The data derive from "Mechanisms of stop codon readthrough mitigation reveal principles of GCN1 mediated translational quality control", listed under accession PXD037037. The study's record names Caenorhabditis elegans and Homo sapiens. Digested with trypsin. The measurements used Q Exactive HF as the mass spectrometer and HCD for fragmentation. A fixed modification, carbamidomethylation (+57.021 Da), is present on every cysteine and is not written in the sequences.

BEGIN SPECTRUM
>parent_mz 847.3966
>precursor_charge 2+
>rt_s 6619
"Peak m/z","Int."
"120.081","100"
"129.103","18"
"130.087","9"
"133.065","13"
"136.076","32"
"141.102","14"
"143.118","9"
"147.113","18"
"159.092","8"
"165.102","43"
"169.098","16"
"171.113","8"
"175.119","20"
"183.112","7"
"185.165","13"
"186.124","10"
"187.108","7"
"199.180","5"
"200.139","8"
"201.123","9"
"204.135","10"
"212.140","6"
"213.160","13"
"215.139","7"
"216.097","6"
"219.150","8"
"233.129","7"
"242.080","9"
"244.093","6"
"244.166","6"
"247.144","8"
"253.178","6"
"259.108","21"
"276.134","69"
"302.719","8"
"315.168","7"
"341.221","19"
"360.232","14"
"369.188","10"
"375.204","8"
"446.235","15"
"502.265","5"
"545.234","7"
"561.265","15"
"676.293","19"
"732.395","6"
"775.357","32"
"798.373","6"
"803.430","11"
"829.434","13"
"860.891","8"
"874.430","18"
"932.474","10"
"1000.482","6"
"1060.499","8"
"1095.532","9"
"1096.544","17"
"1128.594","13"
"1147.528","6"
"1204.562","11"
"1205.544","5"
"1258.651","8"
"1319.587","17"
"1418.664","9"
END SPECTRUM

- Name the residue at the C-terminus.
  That is lysine (K).

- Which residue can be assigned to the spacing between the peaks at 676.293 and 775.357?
  Subtraction gives 99.064, which matches the residue mass of valine (V) (99.068).

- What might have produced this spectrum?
  FQVDGSWVVDDNQGK
Estimated confidence: almost certain

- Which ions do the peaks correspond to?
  {"120.081": "immonium F", "129.103": "y1-H2O", "130.087": "y1-NH3", "147.113": "y1", "159.092": "immonium W", "186.124": "y2-H2O", "187.108": "y2-NH3", "204.135": "y2", "259.108": "b2-NH3", "276.134": "b2", "315.168": "y3-NH3", "375.204": "b3", "446.235": "y4", "561.265": "y5", "676.293": "y6", "775.357": "y7", "874.430": "y8", "1000.482": "b9-H2O", "1060.499": "y9", "1147.528": "y10", "1204.562": "y11", "1319.587": "y12", "1418.664": "y13"}